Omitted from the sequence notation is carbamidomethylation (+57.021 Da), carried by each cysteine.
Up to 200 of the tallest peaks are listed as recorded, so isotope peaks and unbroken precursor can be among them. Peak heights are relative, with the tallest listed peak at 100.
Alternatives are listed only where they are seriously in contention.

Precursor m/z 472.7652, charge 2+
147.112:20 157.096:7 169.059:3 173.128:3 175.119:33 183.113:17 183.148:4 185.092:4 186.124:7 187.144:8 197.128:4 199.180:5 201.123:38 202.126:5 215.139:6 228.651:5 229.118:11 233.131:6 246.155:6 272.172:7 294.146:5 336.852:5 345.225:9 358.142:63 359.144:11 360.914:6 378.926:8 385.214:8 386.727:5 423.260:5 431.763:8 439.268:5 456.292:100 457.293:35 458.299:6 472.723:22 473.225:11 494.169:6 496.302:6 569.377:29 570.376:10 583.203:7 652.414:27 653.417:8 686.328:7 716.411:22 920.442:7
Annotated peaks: y1 +R 175.12, y2 +A 246.16, y4 +PL 456.29, y4 2+ 228.65, y5 +L 569.38, y6 +M(+15.99) 716.41, b2 +EV 229.12, y4-NH3 439.27, y6-CH4SO 652.41, b3-H2O 358.14, a2 201.12, a2 isotope 202.13, b3-H2O isotope 359.14, y4 isotope 457.29, y4 2nd isotope 458.30, y5 isotope 570.38, y6-CH4SO isotope 653.42
Putative IDs:
1) EVM(+15.99)LPLAR: 0.99
Modified residues: oxidation on M3 | Chemical formula: C41H73N11O12S | Error: -0.3 ppm | Backbone bonds with an ion: 5 of 7 | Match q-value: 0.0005 | From protein: Carbamoyl phosphate synthase large subunit (carB, A0A1Z3NB39) | Order not fixed by the main ion series: E1-V2, P5-L6

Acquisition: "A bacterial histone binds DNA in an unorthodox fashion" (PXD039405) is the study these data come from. Sample details: organism: Bdellovibrio bacteriovorus; material: cells; extract: whole cell extract; method: Q Exactive, HCD, 120 min gradient. Proteins were subjected to digestion with trypsin. Fragmented using HCD.